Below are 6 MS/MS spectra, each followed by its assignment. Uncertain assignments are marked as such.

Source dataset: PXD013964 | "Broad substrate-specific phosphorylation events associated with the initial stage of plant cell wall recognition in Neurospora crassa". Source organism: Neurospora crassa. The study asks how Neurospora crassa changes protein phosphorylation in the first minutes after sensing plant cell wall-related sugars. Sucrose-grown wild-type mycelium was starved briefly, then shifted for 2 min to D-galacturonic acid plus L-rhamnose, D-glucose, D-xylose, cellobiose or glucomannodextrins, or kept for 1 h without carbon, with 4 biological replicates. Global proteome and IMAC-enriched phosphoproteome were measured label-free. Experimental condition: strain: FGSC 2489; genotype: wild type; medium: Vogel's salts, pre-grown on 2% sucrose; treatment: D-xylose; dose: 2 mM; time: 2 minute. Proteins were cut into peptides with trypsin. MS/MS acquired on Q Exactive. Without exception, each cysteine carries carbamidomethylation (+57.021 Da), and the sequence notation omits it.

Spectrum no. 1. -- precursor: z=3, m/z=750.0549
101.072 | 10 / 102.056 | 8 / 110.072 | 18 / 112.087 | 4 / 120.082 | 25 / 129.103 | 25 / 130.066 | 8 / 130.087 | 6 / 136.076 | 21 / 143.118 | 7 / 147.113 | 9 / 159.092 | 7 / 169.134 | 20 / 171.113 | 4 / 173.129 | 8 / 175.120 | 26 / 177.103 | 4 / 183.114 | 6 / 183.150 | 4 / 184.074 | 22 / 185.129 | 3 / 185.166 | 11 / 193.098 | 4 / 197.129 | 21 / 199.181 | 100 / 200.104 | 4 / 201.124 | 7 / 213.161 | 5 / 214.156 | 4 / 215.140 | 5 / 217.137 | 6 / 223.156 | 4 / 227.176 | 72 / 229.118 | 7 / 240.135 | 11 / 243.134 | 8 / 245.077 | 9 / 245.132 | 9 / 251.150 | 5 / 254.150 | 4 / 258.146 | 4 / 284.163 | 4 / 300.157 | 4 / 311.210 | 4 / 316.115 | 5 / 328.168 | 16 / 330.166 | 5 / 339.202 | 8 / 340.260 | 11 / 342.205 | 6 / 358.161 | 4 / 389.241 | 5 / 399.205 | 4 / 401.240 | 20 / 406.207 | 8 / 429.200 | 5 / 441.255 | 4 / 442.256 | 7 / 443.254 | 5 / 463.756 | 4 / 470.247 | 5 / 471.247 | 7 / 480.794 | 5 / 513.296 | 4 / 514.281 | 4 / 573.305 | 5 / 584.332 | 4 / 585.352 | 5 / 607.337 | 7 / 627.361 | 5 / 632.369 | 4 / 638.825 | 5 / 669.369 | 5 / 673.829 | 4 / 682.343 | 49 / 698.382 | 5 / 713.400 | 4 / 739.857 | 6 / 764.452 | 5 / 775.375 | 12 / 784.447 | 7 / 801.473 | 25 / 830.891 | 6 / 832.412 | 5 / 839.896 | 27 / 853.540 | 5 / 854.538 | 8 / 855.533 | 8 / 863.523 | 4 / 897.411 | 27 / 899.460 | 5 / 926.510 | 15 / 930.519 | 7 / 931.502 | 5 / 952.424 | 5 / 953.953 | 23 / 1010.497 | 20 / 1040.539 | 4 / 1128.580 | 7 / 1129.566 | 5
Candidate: LIILDEADSMTQDAQSALRR via the M+2 peak
Est. probability: 99%
Next best: nothing close
Modifications: none
Chemical formula: C93H160N28O34S
Share of listed intensity explained: 52%
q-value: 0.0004
Source protein: Replication factor C subunit 2 (NCU02687, Q7SH42)
Precursor neutral mass: 2247.143 Da (M+2 peak)
Peak identities:
- immonium Q, 101.072
- immonium E, 102.056
- immonium R-17, 112.087
- y1, 175.120
- internal-AL, 185.129
- a2, 199.181
- internal-AQ, 200.104
- internal-LD-28, 201.124
- b2, 227.176
- internal-LD, 229.118
- internal-DE, 245.077
- internal-DEA, 316.115
- b3, 340.260
- internal-ILD, 342.205
- internal-LDE, 358.161
- y7^2, 401.240
- internal-LDEA, 429.200
- internal-ILDE, 471.247
- y10^2, 573.305
- y5-17, 585.352
- y11^2, 638.825
- y12-17^2, 673.829
- y12^2, 682.343
- y13^2, 739.857
- y14^2, 775.375
- y7-17, 784.447
- y7, 801.473
- y15-18^2, 830.891
- y15^2, 839.896
- y16^2, 897.411
- y17^2, 953.953
- y18^2, 1010.497
- y10-17, 1128.580

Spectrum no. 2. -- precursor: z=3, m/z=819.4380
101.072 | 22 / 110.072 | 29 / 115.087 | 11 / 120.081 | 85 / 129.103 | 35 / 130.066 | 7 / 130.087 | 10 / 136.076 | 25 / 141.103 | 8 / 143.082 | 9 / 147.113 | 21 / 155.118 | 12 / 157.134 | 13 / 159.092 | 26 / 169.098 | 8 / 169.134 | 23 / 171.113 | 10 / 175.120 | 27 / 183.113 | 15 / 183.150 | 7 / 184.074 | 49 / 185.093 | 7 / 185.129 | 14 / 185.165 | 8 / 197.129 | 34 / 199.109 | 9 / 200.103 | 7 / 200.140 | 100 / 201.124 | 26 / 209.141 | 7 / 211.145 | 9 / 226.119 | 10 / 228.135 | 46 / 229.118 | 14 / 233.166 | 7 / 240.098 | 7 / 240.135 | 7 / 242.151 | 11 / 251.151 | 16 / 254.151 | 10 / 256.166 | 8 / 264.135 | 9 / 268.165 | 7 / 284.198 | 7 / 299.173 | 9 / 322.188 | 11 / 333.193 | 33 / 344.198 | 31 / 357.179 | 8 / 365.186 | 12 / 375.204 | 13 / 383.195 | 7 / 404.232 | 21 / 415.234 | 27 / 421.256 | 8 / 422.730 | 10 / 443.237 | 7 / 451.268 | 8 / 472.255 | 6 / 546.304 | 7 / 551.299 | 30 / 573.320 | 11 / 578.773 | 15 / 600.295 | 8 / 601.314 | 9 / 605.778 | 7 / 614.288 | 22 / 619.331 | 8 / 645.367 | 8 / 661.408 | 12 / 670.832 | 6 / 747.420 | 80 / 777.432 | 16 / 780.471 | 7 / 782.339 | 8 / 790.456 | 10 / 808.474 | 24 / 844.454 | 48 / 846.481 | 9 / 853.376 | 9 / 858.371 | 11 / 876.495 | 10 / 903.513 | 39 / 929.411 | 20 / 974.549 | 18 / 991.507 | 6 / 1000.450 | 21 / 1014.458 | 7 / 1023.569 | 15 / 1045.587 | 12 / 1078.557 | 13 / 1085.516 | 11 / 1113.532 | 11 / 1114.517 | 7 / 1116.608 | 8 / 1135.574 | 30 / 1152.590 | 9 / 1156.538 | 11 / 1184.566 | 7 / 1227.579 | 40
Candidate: HLSLPLFPTTTIGSFPQTSE[Methyl]IR
Est. probability: 35%
Next best: none of these 65%
Precursor neutral mass: 2455.292 Da
Peak identities:
- immonium Q, 101.072
- immonium H, 110.072
- immonium F, 120.081
- y1, 175.120
- b2, 251.151
- y7^2, 422.730
- b4, 451.268
- b6, 661.408
- b7-18, 790.456
- b7, 808.474
- y7, 844.454
- y9, 1078.557
- y10, 1135.574

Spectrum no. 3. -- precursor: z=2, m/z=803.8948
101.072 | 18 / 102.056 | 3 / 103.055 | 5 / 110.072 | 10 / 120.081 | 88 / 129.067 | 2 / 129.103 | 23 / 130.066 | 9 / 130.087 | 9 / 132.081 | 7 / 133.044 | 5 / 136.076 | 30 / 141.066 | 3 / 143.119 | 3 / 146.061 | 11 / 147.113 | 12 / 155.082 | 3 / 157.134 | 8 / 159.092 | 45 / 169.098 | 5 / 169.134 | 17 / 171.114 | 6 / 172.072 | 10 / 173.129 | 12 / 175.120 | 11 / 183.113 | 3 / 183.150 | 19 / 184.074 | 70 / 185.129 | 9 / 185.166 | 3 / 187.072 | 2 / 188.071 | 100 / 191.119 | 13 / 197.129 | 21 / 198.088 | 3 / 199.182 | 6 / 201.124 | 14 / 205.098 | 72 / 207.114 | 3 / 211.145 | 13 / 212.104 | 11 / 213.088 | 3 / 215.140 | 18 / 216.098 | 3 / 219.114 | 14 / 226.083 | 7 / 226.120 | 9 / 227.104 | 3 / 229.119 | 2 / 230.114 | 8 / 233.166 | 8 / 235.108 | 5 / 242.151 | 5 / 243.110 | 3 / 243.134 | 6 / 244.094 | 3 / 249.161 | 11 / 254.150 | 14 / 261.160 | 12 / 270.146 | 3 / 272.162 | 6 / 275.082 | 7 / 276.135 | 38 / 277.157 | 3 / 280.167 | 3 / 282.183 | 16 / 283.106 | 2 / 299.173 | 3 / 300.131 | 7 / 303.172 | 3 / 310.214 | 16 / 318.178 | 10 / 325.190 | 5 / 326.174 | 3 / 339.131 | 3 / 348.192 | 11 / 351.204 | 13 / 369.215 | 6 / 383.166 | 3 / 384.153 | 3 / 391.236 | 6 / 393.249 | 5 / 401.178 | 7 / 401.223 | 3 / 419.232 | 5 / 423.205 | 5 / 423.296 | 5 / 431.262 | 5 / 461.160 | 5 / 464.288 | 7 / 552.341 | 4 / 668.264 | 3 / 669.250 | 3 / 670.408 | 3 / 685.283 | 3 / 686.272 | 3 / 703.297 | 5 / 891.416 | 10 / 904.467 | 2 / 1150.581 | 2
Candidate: GNQTSTNPIASIFAW
Est. probability: 99%
Next best: nothing close
Modifications: none
Chemical formula: C72H107N19O23
Precursor error: -2.3 ppm
Share of listed intensity explained: 34%
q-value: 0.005
Source protein: Isocitrate dehydrogenase [NADP] (tca-5, V5ILI1)
Precursor neutral mass: 1605.775 Da
Termini: one end was not made by the enzyme
Peak identities:
- immonium Q, 101.072
- immonium F, 120.081
- immonium W, 159.092
- b2, 172.072
- y1, 205.098
- internal-IAS-18, 254.150
- internal-IAS, 272.162
- y2, 276.135
- internal-PIA, 282.183
- b3-17, 283.106
- b3, 300.131
- internal-NPI, 325.190
- internal-SIF, 348.192
- internal-PIAS, 369.215
- b4-18, 383.166
- b4-17, 384.153
- b4, 401.178
- internal-ASIF, 419.232
- y3, 423.205
- b7-17, 686.272
- b7, 703.297

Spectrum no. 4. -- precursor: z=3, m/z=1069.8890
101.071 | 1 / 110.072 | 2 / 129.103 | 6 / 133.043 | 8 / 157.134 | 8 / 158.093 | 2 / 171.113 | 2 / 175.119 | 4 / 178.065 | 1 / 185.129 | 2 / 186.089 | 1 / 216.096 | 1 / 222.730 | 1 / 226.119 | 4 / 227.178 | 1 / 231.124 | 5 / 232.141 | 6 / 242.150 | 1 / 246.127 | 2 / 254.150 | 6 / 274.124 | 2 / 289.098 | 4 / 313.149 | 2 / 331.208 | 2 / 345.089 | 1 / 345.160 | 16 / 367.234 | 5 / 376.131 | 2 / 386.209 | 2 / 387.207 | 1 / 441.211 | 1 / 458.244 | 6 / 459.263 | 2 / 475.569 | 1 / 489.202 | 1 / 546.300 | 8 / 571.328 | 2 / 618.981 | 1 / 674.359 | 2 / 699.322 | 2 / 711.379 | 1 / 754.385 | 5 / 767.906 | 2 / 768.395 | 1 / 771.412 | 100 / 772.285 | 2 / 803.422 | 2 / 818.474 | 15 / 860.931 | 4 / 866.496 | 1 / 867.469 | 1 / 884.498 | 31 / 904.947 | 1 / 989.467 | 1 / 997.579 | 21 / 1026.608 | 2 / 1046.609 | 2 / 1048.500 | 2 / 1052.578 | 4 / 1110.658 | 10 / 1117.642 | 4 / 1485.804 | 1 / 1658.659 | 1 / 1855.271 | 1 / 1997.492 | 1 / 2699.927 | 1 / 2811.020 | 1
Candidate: AICILKHPLASTNDADSCQLIIPQSQVGR via the M+2 peak
Est. probability: 99%
Next best: nothing close
Modifications: only the fixed ones
Chemical formula: C136H229N41O44S2
Share of listed intensity explained: 84%
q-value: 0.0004
Source protein: Rab GDP dissociation inhibitor (NCU05288, Q7S909)
Precursor neutral mass: 3206.645 Da (M+2 peak)
Peak identities:
- immonium Q, 101.071
- immonium H, 110.072
- immonium C(cam), 133.043
- a2, 157.134
- y1-17, 158.093
- y1, 175.119
- b2, 185.129
- internal-TN, 216.096
- internal-PQ, 226.119
- y2, 232.141
- internal-QL, 242.150
- internal-IC-28, 246.127
- internal-IC, 274.124
- internal-CQ, 289.098
- internal-PQS, 313.149
- y3, 331.208
- b3, 345.160
- internal-SCQ, 376.131
- y7^2, 386.209
- internal-ICI, 387.207
- internal-PQSQ, 441.211
- b4, 458.244
- y4, 459.263
- y5, 546.300
- b5, 571.328
- y6, 674.359
- y7-17, 754.385
- b14^2, 767.906
- y7, 771.412
- b15^2, 803.422
- b7-18, 818.474
- b16^2, 860.931
- y8-18, 866.496
- y8-17, 867.469
- y8, 884.498
- y9, 997.579
- b9, 1046.609
- b19^2, 1048.500
- y10, 1110.658
- b10, 1117.642

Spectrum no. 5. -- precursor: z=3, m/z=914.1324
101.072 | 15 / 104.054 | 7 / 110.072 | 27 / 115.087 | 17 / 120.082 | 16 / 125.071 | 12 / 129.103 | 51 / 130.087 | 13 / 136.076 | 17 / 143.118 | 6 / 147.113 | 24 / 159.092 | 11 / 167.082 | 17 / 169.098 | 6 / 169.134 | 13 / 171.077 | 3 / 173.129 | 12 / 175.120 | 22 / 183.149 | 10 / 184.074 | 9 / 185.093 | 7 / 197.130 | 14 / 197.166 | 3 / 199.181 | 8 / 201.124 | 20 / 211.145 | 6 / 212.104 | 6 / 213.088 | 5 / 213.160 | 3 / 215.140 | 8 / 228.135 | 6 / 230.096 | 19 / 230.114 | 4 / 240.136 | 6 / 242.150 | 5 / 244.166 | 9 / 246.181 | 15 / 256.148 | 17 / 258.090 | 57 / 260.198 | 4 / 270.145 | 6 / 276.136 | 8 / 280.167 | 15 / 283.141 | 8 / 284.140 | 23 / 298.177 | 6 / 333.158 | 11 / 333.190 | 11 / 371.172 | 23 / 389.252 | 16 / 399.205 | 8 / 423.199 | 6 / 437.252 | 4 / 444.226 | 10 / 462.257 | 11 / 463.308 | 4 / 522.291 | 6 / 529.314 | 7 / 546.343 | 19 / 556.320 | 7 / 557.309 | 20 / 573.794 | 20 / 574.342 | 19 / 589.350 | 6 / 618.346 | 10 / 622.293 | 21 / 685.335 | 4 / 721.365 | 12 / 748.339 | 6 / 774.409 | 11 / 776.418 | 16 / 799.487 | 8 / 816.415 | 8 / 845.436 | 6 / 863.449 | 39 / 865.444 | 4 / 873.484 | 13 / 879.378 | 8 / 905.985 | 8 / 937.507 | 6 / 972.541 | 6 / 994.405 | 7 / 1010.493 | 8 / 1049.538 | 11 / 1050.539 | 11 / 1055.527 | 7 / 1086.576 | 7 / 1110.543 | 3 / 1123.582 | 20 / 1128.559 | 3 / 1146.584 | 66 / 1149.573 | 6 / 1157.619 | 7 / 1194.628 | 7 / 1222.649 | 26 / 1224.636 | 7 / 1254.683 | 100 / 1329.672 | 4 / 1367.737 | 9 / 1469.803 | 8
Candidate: ISSTIVAQHADVPCIPWSGTGVSEVK via the M+2 peak
Est. probability: 99%
Next best: nothing close
Modifications: only the fixed ones
Chemical formula: C120H192N32O39S
Share of listed intensity explained: 37%
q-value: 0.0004
Source protein: Acetyl-CoA carboxylase (NCU08535, Q7SBL5)
Precursor neutral mass: 2739.375 Da (M+2 peak)
Peak identities:
- immonium Q, 101.072
- immonium H, 110.072
- y1-18, 129.103
- y1-17, 130.087
- y1, 147.113
- immonium W, 159.092
- a2, 173.129
- b2, 201.124
- y2, 246.181
- b3-18, 270.145
- internal-PWS, 371.172
- internal-HADV, 423.199
- y4, 462.257
- y11^2, 573.794
- y6, 618.346
- y8, 776.418
- b16^2, 845.436
- y9, 863.449
- b9, 937.507
- b19^2, 1010.493
- y10, 1049.538
- y10 M+1, 1050.539
- y21-17^2, 1110.543
- b11, 1123.582
- y11-18, 1128.559
- y11, 1146.584
- b12, 1222.649

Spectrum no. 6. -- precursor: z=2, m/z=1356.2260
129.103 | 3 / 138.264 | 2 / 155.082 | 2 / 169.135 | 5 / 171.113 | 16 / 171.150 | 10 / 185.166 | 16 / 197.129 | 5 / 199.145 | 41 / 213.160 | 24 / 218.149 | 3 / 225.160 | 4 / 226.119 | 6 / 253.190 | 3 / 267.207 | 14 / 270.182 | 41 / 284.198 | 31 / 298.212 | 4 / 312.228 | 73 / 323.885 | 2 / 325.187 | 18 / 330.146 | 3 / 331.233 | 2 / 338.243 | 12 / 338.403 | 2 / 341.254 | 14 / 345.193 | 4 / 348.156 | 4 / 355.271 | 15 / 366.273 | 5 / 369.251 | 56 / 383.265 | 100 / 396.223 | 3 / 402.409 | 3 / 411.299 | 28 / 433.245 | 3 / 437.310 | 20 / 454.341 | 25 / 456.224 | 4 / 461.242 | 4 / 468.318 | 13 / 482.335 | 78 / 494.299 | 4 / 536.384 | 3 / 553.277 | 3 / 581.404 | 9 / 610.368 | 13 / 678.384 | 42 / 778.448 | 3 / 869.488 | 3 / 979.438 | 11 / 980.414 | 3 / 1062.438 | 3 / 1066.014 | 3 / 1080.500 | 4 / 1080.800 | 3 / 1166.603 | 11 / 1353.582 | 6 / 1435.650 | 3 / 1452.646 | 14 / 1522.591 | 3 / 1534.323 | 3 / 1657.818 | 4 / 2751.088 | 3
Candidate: VVLVAVPGAFTPTCQQQHVPSYLAK via the M+1 peak
Est. probability: 25%
Next best: VVLVAVPGAFTPTCQQ[Deamidated]QHVPSYLAK 25%; VVLVAVPGAFTPTCQ[Deamidated]QQHVPSYLAK 20%; VVLVAVPGAFTPTCQQQ[Deamidated]HVPSYLAK 20%
A deamidated peptide is hard to tell from a heavier isotope of the unmodified one.
Source protein: Thioredoxin peroxidase (NCU03151, Q7SDU1)
Precursor neutral mass: 2710.437 Da (M+1 peak)
Peak identities, assuming the first:
- y1-18, 129.103
- a2, 171.150
- b2, 199.145
- y2, 218.149
- internal-PGA, 226.119
- internal-VAV, 270.182
- internal-LVA, 284.198
- b3, 312.228
- internal-AVPG, 325.187
- internal-PSY-18, 330.146
- y3, 331.233
- internal-PSY, 348.156
- internal-VLVA, 383.265
- b4, 411.299
- a5, 454.341
- internal-PSYL, 461.242
- b5, 482.335
- y4, 494.299
- b6, 581.404
- y6, 678.384